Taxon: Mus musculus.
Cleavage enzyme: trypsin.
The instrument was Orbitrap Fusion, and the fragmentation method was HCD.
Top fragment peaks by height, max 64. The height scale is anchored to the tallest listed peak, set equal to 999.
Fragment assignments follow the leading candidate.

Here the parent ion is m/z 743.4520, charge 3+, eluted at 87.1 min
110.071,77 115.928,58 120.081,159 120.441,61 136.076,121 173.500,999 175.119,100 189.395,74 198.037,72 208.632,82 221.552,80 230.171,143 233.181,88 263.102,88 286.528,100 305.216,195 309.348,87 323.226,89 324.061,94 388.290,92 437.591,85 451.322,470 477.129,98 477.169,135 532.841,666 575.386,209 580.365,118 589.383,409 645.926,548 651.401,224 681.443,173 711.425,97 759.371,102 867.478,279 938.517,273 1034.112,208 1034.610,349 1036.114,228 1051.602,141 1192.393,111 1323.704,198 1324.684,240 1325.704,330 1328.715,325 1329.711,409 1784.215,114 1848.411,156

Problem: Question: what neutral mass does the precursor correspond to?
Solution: The value is 2227.334 Da, the product of (m/z − 1.00728) and 3.

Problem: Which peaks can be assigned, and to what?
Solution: {"whole tag": 305.216, "y1": 451.322, "b4++": 532.841, "y2": 580.365, "b5++": 589.383, "b6++": 645.926, "y3": 651.401, "b7++": 681.443, "y5": 867.478, "y6": 938.517, "y7": 1051.602}

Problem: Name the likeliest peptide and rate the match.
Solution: (tmtpro)-K(tmtpro)QAQILASEAEK(tmtpro) 0.99